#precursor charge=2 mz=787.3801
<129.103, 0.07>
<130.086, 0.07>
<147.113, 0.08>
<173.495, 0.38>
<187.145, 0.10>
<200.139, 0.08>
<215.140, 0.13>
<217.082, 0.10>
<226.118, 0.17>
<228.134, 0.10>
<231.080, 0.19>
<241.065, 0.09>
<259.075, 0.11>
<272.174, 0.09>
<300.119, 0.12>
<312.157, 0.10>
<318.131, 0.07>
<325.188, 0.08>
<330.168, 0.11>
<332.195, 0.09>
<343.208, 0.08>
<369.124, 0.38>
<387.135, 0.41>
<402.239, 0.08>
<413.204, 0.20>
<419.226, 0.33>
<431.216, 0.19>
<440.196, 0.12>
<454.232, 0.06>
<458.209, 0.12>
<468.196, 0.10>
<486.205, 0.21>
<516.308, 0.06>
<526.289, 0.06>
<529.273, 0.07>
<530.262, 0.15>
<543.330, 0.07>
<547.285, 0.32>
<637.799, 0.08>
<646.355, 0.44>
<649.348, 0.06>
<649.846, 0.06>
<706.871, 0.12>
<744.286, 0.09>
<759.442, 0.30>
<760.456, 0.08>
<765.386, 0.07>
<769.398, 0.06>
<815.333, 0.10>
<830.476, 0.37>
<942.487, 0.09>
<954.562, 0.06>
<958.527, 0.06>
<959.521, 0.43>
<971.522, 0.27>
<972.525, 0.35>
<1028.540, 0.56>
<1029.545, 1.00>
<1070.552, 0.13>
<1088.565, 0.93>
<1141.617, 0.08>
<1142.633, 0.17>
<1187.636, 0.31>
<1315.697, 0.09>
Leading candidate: C[Carboxymethyl]PQVEEAIVQSGQK
Estimated probability: 0.99
PTMs: carboxymethylation on C1 | Molecular formula: C65H108N18O25S | Theoretical neutral mass: 1572.7454 Da | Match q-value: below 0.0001 | Protein match: Guanine nucleotide-binding protein-like 3 (GNL3, Q9BVP2) | Stretches of unproven order: G12-Q13
Peak labels:
ion	m/z
y1	147.113
y3	332.195
y4	419.226
y5	547.285
y6	646.355
y7	759.442
y8	830.476
y9	959.521
y10	1088.565
y11	1187.636
y12	1315.697
y13^2	706.871
b2	259.075
b3	387.135
b4	486.205
b6	744.286
b7	815.333
y1-H2O	129.103
y1-NH3	130.086
y5-H2O	529.273
y5-NH3	530.262
y9-NH3	942.487
y10-H2O	1070.552
y12-H2O^2	649.348
y12-NH3^2	649.846
b2-H2O	241.065
b3-H2O	369.124
b4-H2O	468.196
a2	231.080
a4	458.209
int. QV-CO	200.139
int. PQ	226.118
int. QV	228.134
int. PQV	325.188
int. PQVE	454.232

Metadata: The sample comes from Homo sapiens. Sample conditions: material: immortalized podocytes, streptavidin pulldown; treatment: BioID bait Cdc42; genotype: wild type. The protein sample was treated with trypsin for digestion. Spectra were acquired on Orbitrap Fusion.